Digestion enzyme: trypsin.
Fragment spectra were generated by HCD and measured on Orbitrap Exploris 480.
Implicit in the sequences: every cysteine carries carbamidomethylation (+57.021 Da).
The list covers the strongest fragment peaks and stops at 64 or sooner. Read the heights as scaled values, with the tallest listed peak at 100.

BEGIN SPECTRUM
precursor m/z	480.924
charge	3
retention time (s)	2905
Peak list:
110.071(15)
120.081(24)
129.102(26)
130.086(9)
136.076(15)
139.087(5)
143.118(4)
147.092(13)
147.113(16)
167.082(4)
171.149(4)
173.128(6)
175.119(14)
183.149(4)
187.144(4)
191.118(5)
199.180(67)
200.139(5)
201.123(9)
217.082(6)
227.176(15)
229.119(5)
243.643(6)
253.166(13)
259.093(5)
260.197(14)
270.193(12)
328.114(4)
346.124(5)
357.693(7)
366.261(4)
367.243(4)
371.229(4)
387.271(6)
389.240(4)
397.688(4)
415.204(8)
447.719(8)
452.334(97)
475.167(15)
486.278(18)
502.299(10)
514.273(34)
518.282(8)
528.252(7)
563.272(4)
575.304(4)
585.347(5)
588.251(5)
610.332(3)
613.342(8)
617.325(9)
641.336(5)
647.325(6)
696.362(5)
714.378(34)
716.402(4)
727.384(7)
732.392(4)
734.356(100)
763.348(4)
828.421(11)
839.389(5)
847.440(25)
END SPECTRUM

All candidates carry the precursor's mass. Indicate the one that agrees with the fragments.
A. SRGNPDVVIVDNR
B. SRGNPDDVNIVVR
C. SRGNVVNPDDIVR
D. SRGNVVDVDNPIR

C

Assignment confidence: 99%
Peak identities:
mz,ion
175.119,y1
357.693,y6²⁺
387.271,y3
415.204,b4
486.278,a5
502.299,y4
514.273,b5
585.347,a6
613.342,b6
617.325,y5
696.362,y6-H2O
714.378,y6
727.384,b7
828.421,y7